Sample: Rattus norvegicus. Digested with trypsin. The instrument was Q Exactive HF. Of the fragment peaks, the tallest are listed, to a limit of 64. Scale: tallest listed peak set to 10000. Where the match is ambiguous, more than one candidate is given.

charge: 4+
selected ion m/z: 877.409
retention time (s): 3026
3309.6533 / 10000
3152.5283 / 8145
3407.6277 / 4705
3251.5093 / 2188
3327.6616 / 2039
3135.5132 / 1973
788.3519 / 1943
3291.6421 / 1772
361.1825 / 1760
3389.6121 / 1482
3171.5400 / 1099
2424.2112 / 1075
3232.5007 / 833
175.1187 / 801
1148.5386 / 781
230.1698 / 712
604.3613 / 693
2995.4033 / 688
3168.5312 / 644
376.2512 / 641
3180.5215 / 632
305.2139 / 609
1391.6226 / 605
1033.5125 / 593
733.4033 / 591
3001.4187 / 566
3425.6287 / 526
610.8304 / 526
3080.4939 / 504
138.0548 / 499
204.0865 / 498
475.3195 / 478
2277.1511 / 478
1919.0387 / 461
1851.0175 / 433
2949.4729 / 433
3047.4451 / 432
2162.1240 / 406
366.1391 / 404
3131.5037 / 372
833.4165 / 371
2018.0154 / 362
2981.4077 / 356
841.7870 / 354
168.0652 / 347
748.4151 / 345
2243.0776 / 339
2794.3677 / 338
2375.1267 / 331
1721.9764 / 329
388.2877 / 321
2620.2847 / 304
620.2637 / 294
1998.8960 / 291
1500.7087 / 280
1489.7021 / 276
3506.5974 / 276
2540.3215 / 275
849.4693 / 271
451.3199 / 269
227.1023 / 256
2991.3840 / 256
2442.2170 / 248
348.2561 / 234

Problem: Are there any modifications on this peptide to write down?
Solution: Yes. Modification entry: a TMTpro tag on the N-terminus, phosphorylation on S11, a TMTpro tag on K13, phosphorylation on S14 and a TMTpro tag on K15.

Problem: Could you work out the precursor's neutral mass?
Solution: Evaluating 4 × (m/z − 1.00728) gives 3505.607 Da.

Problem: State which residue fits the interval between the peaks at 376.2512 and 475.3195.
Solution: The gap amounts to 99.0683; the matching residue is valine (V) at residue mass 99.0684.

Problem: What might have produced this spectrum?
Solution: (tmtpro)-AVEEQGDDQDS(ph)EK(tmtpro)S(ph)K(tmtpro)PAGSDGER 99%

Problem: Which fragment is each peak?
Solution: [(788.35, "y8"), (361.18, "y3"), (175.12, "y1"), (1148.54, "b8"), (604.36, "b3"), (376.25, "b1"), (305.21, "intact tag"), (1391.62, "b10"), (1033.51, "b7"), (733.40, "b4"), (610.83, "y9^2+"), (475.32, "b2"), (1851.02, "y12-98"), (2018.02, "y13-98"), (1721.98, "y11-98"), (620.26, "y6"), (3506.60, "prec"), (348.26, "a1")]

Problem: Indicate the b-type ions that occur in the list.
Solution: b1, b2, b3, b4, b7, b8 and b10.

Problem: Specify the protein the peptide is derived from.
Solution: Heterogeneous nuclear ribonucleoprotein U-like 2 (Hnrnpul2, D4ABT8), residues 164 to 186.

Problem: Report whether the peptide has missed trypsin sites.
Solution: 1, after K13.